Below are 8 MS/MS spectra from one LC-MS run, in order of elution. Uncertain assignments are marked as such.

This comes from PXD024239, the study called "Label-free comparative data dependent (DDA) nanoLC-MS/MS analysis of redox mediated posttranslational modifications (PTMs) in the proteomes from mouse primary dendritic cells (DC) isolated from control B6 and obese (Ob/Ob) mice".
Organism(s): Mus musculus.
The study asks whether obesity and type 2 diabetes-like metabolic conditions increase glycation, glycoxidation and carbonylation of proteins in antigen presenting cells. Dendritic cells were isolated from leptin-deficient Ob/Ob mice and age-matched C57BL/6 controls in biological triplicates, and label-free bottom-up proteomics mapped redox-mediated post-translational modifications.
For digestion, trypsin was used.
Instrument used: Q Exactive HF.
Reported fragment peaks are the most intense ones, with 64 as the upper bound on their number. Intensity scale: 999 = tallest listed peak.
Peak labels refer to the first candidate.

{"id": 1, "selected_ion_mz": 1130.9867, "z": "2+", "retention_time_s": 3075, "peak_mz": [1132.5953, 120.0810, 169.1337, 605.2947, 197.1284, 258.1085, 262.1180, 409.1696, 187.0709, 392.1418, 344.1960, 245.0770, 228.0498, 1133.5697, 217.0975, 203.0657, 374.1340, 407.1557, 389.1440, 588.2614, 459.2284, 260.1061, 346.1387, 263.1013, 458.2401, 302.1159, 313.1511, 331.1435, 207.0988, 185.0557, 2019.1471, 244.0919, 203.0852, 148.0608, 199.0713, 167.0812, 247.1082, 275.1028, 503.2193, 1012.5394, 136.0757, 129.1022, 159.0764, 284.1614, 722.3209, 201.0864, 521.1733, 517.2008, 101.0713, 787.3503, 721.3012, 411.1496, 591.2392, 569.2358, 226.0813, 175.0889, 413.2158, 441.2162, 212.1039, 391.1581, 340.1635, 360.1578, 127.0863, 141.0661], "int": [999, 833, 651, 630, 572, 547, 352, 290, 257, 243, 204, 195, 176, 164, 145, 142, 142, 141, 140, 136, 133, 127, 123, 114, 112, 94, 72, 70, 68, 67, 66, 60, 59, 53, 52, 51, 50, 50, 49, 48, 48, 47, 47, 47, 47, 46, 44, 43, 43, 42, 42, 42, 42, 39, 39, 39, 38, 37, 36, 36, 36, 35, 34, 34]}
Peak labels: imm F = 120.08, y5 = 605.29, b3 = 258.11, y3 = 409.17, b2 = 187.07, y3-NH3 = 392.14, int(PVF) = 344.20, y2-NH3 = 245.08, int(QYD) = 407.16, b4 = 389.14, y5-NH3 = 588.26, int(PVFN) = 458.24, int(AMQ) = 331.14, y2-H2O = 244.09, y1 = 148.06, imm Y = 136.08, a2 = 159.08, int(SPV) = 284.16, b5 = 517.20, imm Q = 101.07, y3-H2O = 391.16
Sequences that fit:
1. GEAMQYDLSTTGGNSGSPVFNE | 0.85
Calculated monoisotopic mass: 2259.9590 Da; Matched intensity: 44%; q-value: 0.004; Taxon: Staphylococcus aureus; Residues whose order the peaks leave open: G1-E2, Y6-S17, P18-V19, F20-N21

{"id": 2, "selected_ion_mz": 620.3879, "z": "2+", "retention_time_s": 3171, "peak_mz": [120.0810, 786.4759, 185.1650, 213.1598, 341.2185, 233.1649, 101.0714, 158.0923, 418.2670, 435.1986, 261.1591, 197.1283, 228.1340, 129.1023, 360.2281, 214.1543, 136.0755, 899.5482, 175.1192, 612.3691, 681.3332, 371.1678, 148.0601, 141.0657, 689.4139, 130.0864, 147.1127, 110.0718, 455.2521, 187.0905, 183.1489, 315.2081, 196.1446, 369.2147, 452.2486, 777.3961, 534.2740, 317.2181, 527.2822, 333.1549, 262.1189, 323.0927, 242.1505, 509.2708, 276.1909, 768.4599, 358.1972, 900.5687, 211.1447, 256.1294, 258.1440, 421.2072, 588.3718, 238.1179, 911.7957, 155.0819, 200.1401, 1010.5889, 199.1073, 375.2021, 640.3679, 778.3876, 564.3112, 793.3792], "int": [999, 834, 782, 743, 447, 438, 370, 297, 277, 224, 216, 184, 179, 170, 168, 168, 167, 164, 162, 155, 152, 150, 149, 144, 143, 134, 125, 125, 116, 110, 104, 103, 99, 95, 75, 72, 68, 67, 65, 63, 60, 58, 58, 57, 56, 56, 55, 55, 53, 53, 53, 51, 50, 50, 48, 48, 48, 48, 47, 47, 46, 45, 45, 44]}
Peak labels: y8 = 786.48, a2 = 185.17, b2 = 213.16, b3 = 341.22, imm Q = 101.07, y4 = 418.27, y1-H2O = 129.10, y9 = 899.55, y7 = 689.41, y1-NH3 = 130.09, y1 = 147.11, int(LPTG) = 369.21, y3 = 317.22, int(PTGLTG) = 527.28, y8-H2O = 768.46, int(PTG) = 256.13, y6 = 588.37, int(PTG-H2O) = 238.12, y10-NH3 = 1010.59
Sequences that fit:
1. IVQLPTGLTGIK | 0.99
Calculated monoisotopic mass: 1238.7598 Da; Matched intensity: 44%; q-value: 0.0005; Taxon: Mus musculus; Residues whose order the peaks leave open: I1-V2, G7-L8, G10-I11

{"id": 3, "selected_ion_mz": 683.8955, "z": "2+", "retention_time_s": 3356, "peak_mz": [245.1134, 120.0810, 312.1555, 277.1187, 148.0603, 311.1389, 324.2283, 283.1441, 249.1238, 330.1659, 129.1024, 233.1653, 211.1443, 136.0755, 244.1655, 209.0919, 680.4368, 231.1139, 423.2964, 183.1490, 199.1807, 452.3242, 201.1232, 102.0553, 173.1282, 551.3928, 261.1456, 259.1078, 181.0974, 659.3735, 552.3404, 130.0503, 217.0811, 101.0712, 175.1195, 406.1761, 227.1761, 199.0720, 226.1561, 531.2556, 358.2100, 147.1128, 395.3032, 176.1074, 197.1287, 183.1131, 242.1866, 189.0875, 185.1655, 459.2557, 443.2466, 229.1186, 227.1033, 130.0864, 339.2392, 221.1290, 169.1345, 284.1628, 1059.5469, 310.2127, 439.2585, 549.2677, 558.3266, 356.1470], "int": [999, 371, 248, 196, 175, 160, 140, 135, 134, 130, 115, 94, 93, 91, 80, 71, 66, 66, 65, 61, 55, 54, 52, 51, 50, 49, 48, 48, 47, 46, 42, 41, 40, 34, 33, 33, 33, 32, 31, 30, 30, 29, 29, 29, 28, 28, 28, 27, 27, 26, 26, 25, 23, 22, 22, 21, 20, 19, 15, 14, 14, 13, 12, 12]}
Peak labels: y2 = 245.11, b3-H2O = 312.16, y1 = 148.06, int(PLL) = 324.23, b3 = 330.17, int(PLLV) = 423.30, int(IIKP) = 452.32, imm E = 102.06, int(PLLVE) = 552.34, y1-H2O = 130.05, b2 = 217.08, b2-H2O = 199.07, a2 = 189.09, b4 = 443.25, y2-H2O = 227.10, int(IKP) = 339.24, int(LVEP) = 439.26, y3-H2O = 356.15
Sequences that fit:
1. DTIIKPLLVEPE | 0.60

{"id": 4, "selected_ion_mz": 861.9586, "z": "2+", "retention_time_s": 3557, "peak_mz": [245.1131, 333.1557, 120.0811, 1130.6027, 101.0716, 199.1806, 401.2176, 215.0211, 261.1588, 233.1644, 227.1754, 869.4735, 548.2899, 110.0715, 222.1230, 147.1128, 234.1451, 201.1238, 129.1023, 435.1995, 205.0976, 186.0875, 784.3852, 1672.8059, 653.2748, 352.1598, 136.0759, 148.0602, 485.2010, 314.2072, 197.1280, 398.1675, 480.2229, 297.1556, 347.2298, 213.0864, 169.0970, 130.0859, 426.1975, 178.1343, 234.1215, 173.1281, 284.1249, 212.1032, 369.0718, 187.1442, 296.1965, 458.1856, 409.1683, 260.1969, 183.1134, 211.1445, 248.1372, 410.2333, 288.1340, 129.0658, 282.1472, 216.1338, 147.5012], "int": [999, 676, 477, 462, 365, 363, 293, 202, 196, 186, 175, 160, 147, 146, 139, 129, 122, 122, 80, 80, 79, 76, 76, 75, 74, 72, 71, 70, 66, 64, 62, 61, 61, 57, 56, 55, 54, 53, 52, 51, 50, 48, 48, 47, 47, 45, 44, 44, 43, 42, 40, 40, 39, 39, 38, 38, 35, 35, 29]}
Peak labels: b3 = 333.16, imm F = 120.08, y11 = 1130.60, imm Q = 101.07, y1 = 147.11, y2 = 234.15, y1-H2O = 129.10, b2 = 205.10, int(PDANS) = 485.20, int(LLS) = 314.21, int(PDAN) = 398.17, b4 = 480.22, y3 = 347.23, y1-NH3 = 130.09, int(PDA) = 284.12, int(LLS-H2O) = 296.20, y2-H2O = 216.13
Sequences that fit:
1. FGQFLPDANSSVLLSK | 0.90
Calculated monoisotopic mass: 1721.8988 Da; Matched intensity: 38%; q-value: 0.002; Taxon: Mus musculus; Residues whose order the peaks leave open: F1-G2, P6-L13

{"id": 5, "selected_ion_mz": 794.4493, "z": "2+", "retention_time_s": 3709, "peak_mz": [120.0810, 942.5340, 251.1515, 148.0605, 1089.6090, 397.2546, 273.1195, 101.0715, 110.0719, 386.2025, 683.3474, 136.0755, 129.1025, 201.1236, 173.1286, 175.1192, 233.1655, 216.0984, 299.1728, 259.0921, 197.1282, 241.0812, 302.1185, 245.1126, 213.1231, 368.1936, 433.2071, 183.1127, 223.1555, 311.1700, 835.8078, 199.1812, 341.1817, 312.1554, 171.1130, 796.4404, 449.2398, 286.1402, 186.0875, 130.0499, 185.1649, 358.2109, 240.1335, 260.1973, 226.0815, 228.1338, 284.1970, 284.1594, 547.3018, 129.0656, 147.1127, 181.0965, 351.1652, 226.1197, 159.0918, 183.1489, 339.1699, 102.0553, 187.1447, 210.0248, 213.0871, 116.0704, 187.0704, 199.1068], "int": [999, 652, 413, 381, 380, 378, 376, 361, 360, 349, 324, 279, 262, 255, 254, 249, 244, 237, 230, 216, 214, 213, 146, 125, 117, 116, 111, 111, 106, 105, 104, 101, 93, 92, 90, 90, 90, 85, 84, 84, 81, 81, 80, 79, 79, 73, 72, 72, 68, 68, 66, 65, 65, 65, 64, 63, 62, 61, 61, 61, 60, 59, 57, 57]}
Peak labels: imm F = 120.08, y8 = 942.53, y9 = 1089.61, y3 = 397.25, int(SQG) = 273.12, imm Q = 101.07, imm H = 110.07, b4 = 386.20, int(PTSFIH) = 683.35, y1-H2O = 129.10, b2 = 201.12, a2 = 173.13, int(QGI) = 299.17, b4-H2O = 368.19, int(FPTS) = 433.21, b2-H2O = 183.11, b3-H2O = 311.17, b3-NH3 = 312.16, int(TSFI) = 449.24, int(PTS) = 286.14, a4 = 358.21, y2 = 260.20, y1 = 147.11
Sequences that fit:
1. LSQGIFPTSFIHLK | 0.99
Calculated monoisotopic mass: 1586.8821 Da; Matched intensity: 55%; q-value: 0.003; Taxon: Mus musculus; Residues whose order the peaks leave open: L1-S2, Q3-G4, P7-I11

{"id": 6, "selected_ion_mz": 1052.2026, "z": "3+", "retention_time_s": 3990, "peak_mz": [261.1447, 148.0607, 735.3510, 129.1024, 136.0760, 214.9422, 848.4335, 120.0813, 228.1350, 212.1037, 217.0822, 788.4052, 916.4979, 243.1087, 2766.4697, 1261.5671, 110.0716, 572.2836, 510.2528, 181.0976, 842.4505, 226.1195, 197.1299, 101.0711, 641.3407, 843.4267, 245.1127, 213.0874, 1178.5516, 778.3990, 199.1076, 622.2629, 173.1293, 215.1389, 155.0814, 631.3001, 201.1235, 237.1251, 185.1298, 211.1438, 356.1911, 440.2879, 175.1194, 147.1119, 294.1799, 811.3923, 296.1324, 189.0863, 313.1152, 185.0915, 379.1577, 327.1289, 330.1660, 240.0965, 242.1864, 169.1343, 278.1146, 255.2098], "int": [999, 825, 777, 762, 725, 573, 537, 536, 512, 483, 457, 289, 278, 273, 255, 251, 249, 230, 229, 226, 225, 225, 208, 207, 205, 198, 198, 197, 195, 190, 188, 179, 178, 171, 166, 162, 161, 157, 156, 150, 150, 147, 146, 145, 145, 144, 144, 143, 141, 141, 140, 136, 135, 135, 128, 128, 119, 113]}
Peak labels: y2 = 261.14, y1 = 148.06, b6 = 735.35, imm Y = 136.08, b7 = 848.43, y7 = 788.41, y8 = 916.50, imm H = 110.07, b5 = 572.28, imm Q = 101.07, b10 = 1178.55, b11-H2O^2+ = 631.30, b2 = 185.13, int(NQL) = 356.19, int(LKPT) = 440.29, int(LSE) = 330.17
Sequences that fit:
1. IASHYYITNDTVQTYNQLLKPTLSEIE | 0.90
Calculated monoisotopic mass: 3153.5870 Da; Matched intensity: 39%; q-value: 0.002; Taxon: Mus musculus; Residues whose order the peaks leave open: I1-A2, S3-Y5, T8-D10, T11-L19, P21-E25

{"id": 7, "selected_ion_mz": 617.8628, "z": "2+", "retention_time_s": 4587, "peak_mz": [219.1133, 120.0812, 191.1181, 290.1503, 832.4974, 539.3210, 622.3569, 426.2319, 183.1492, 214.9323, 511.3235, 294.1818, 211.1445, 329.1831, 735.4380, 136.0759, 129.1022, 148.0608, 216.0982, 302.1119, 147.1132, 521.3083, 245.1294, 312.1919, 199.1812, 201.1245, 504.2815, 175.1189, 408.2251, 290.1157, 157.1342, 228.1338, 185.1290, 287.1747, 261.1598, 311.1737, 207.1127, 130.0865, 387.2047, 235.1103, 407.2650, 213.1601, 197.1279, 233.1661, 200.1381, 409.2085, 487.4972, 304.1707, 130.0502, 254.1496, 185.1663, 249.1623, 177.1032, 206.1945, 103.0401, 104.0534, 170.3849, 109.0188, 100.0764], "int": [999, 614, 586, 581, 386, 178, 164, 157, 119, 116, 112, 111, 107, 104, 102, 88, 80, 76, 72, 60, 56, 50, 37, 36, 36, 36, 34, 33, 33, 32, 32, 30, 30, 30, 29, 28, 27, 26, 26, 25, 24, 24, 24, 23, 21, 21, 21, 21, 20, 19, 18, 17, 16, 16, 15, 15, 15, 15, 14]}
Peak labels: b2 = 219.11, imm F = 120.08, a2 = 191.12, b3 = 290.15, y7 = 832.50, int(PLTNL) = 539.32, y5 = 622.36, int(PLTN) = 426.23, int(LP-CO) = 183.15, y2 = 294.18, int(LP) = 211.14, int(LTN) = 329.18, y6 = 735.44, y1-H2O = 129.10, int(TN) = 216.10, y1 = 147.11, y4 = 521.31, int(PLT) = 312.19, y4-NH3 = 504.28, int(AL-CO) = 157.13, int(NL) = 228.13, int(AL) = 185.13, int(LF) = 261.16, int(LTN-H2O) = 311.17, y1-NH3 = 130.09, y3 = 407.27, int(LF-CO) = 233.17, int(NL-CO) = 200.14
Sequences that fit:
1. AFALPLTNLFK | 0.99
Calculated monoisotopic mass: 1233.7121 Da; Matched intensity: 82%; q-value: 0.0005; Taxon: Mus musculus; Residues whose order the peaks leave open: A1-F2

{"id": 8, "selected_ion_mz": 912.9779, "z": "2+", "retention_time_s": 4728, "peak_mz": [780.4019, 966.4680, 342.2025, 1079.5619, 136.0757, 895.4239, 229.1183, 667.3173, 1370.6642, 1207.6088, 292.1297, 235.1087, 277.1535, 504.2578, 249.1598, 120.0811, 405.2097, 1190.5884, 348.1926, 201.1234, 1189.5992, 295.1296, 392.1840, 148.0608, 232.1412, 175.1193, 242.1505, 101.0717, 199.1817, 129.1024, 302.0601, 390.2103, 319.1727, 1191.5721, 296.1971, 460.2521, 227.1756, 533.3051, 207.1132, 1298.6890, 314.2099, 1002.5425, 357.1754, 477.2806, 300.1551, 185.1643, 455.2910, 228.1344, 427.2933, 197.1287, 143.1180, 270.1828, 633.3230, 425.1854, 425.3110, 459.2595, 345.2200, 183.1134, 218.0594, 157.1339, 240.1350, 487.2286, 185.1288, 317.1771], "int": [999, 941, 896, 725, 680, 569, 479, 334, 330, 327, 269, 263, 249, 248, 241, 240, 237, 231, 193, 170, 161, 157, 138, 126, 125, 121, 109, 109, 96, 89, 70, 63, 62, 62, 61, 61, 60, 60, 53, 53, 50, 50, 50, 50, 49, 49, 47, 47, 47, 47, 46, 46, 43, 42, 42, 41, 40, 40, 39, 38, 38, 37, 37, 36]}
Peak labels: y7 = 780.40, y9 = 966.47, b3 = 342.20, imm Y = 136.08, y8 = 895.42, b2 = 229.12, y6 = 667.32, y12 = 1370.66, y11 = 1207.61, int(YQ) = 292.13, int(LY) = 277.15, y5 = 504.26, int(LY-CO) = 249.16, y11-NH3 = 1190.59, a2 = 201.12, y11-H2O = 1189.60, int(DLY) = 392.18, y2 = 232.14, y1 = 175.12, int(QL) = 242.15, imm Q = 101.07, int(IL-CO) = 199.18, y4 = 390.21, y3 = 319.17, int(IL) = 227.18, a3 = 314.21, int(LAD) = 300.16, b4 = 455.29, a4 = 427.29, int(LA-CO) = 157.13, y5-NH3 = 487.23, int(LA) = 185.13
Sequences that fit:
1. IDILYQLADLYNASGR | 0.99
Calculated monoisotopic mass: 1823.9418 Da; Matched intensity: 72%; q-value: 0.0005; Taxon: Mus musculus; Residues whose order the peaks leave open: I1-D2, Q6-L7